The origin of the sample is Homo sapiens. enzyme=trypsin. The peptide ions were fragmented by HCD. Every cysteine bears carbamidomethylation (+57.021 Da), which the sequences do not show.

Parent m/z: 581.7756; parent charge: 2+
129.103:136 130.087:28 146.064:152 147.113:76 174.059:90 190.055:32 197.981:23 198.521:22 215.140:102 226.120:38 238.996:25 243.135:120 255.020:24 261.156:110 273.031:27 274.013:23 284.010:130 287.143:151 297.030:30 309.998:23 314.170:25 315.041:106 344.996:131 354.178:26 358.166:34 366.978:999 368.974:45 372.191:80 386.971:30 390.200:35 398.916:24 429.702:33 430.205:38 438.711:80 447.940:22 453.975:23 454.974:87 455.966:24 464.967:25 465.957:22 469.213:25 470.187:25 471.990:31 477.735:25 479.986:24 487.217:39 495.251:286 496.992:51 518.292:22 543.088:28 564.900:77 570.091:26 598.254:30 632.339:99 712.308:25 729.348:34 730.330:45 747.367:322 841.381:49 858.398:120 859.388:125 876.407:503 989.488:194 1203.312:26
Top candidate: (ac)-MIEDNKENK - near certain
Formula: C47H79N13O19S; Mass error: +2.6 ppm; Bonds covered: 8 of 8; Protein match: Tryptophan 5-hydroxylase 1 (TPH1, P17752); Location: 1-9; Taxon: Homo sapiens; Observed mass: 1161.537 Da; Order taken from the database: none
Fragment matches: {"y1": 147.113, "y2": 261.156, "y3": 390.200, "y4": 518.292, "y5": 632.339, "y6": 747.367, "y7": 876.407, "y7(2+)": 438.711, "y8": 989.488, "y8(2+)": 495.251, "b1": 174.059, "b2": 287.143, "y1-H2O": 129.103, "y1-NH3": 130.087, "y3-H2O": 372.191, "y6-H2O": 729.348, "y7-H2O": 858.398, "y7-NH3": 859.388, "y7-H2O(2+)": 429.702, "a1": 146.064, "IE-CO internal": 215.140, "IE internal": 243.135, "EDNK internal": 487.217}